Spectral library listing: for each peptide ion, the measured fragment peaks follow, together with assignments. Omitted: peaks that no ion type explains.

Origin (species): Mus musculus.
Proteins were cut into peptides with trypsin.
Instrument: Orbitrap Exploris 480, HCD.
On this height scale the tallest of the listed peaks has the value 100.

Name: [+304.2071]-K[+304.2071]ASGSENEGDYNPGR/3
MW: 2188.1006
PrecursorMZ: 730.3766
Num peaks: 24
136.076 10 imm(Y)
175.120 27 y(1)
305.216 7 tag ion
312.168 27 y(3)-NH3
329.195 26 y(3)
404.782 5 b(2)^2
426.212 9 y(4)-NH3
443.239 6 y(4)
584.849 5 b(6)^2
606.303 100 y(5)
706.391 8 b(8)^2
706.893 10 b(8)^2 iso1
778.352 32 y(7)
792.418 15 b(10)^2
792.918 23 b(10)^2 iso1
907.394 5 y(8)
1004.414 5 y(9)-NH3
1021.438 11 y(9)
1237.514 5 y(11)
1294.535 11 y(12)
1381.574 7 y(13)
1382.575 12 y(13) iso1
1452.606 14 y(14)
1453.607 20 y(14) iso1
Conf.: firm

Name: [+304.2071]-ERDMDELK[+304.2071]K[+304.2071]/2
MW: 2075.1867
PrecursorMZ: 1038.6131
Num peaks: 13
305.216 26 tag ion
434.260 19 b(1)
451.322 46 y(1)
705.389 37 b(3)
883.628 8 y(2)
934.434 9 b(5)-NH3
951.459 100 b(5)
996.711 8 y(3)
1030.101 18 precursor-NH3^2
1080.503 15 b(6)
1125.756 22 y(4)
1371.833 7 y(6)
1372.826 10 y(6) iso1
Conf.: firm

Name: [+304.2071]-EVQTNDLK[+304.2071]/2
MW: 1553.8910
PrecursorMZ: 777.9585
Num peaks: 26
305.216 27 tag ion
406.265 19 a(1)
434.260 100 b(1)
451.323 71 y(1)
505.333 14 a(2)
533.329 51 b(2)
564.408 84 y(2)
633.394 11 a(3)
661.389 49 b(3)
679.434 19 y(3)
734.442 5 a(4)
762.437 23 b(4)
768.953 8 precursor-H2O^2
769.448 11 precursor-NH3^2
793.479 28 y(4)
876.479 18 b(5)
894.529 37 y(5)
973.498 4 b(6)-H2O
974.486 6 b(6)-NH3
991.508 84 b(6)
1005.560 10 y(6)-NH3
1022.587 26 y(6)
1076.595 5 a(7)
1087.565 5 b(7)-NH3
1104.590 28 b(7)
1121.658 25 y(7)
Conf.: firm

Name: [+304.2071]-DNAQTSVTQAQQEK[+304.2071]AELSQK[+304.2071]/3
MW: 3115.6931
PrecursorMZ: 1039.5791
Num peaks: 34
230.115 11 int QT
305.216 56 tag ion
420.244 76 b(1)
451.323 79 y(1)
534.288 44 b(2)
562.356 13 y(2)-NH3
577.330 32 a(3)
579.382 36 y(2)
605.325 65 b(3)
666.415 100 y(3)
705.388 14 a(4)
706.447 17 y(7)^2
706.948 26 y(7)^2 iso1
733.385 85 b(4)
779.500 62 y(4)
834.434 40 b(5)
890.530 11 y(5)-H2O
903.455 24 b(6)-H2O
908.544 43 y(5)
921.466 49 b(6)
979.580 34 y(6)
980.584 39 y(6) iso1
992.538 13 a(7)
1002.526 26 b(7)-H2O
1020.535 54 b(7)
1103.570 14 b(8)-H2O
1121.584 28 b(8)
1249.647 22 b(9)
1250.649 25 b(9) iso1
1320.678 23 b(10)
1411.888 14 y(7)
1412.892 15 y(7) iso1
1540.936 17 y(8)
1705.845 15 b(13)
Conf.: firm